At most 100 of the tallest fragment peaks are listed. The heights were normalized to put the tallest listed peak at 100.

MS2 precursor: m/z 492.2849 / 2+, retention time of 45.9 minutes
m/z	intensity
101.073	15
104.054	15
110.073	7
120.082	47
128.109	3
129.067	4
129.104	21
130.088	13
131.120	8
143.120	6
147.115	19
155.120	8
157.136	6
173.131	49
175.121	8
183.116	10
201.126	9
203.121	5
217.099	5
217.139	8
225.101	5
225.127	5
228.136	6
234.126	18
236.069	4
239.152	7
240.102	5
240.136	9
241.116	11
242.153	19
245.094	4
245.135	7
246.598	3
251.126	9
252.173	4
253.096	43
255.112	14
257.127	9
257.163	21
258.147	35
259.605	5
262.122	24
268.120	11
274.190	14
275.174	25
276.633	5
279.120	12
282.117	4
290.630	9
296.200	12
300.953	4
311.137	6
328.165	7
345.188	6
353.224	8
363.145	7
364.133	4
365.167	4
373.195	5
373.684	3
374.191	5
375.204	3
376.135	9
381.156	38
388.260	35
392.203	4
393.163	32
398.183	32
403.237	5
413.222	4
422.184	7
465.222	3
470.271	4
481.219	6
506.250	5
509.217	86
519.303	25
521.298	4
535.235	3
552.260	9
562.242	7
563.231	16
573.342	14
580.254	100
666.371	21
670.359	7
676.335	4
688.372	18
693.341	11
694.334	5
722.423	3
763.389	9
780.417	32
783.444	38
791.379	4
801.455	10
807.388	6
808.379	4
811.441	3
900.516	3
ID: unidentified
Neutral mass: 982.555 Da

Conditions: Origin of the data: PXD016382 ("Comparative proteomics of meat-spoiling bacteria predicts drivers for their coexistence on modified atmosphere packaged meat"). Sample conditions: material: bacterial cells; medium: meat simulation medium; time: exponential growth phase. Protease for the digest: trypsin. These are HCD spectra acquired on Q Exactive HF-X.